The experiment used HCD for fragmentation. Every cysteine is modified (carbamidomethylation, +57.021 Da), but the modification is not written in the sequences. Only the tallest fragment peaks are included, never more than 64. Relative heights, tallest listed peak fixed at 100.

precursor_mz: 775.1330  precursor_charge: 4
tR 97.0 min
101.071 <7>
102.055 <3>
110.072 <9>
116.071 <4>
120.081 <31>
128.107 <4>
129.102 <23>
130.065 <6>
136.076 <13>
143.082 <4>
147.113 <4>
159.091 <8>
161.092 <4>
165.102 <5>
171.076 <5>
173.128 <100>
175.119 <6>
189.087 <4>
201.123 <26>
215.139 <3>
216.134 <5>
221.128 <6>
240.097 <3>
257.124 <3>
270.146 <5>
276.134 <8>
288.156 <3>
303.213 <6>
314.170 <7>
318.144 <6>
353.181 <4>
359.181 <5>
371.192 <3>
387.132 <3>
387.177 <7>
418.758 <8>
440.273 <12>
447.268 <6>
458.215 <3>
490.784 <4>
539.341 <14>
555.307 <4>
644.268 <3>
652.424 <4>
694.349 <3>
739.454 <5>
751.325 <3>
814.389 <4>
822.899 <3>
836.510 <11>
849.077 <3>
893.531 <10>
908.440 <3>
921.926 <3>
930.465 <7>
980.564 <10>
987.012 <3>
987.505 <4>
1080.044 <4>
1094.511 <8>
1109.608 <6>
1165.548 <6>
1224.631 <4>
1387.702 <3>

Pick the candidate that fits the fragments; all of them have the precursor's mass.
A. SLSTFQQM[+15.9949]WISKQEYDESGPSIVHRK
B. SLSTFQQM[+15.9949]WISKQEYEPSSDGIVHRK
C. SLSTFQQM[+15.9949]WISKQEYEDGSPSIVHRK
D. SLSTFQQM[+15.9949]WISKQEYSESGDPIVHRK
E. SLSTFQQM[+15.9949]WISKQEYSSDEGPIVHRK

Selected: A, SLSTFQQM[+15.9949]WISKQEYDESGPSIVHRK. The counts of b and y ions that match are 23 for A, 14 for B, 19 for C, 14 for D and 14 for E.

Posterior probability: 0.99
Fragment assignments:
147.113  y1
303.213  y2
440.273  y3
539.341  y4
652.424  y5
739.454  y6
836.510  y7
418.758  y7(2+)
893.531  y8
447.268  y8(2+)
980.564  y9
490.784  y9(2+)
1109.608  y10
555.307  y10(2+)
1224.631  y11
1387.702  y12
694.349  y12(2+)
822.899  y14(2+)
930.465  y16(2+)
987.012  y17(2+)
1080.044  y18(2+)
201.123  b2
288.156  b3
129.102  y1-18
814.389  y14-17(2+)
270.146  b3-18
371.192  b4-18
173.128  a2
161.092  int. ST-28
171.076  int. ST-18
189.087  int. ST
216.134  int. SK
257.124  int. QQ
276.134  int. FQ
101.071  Q immonium
102.055  E immonium
110.072  H immonium
120.081  F immonium
136.076  Y immonium
159.091  W immonium
987.505  y17(2+) isotope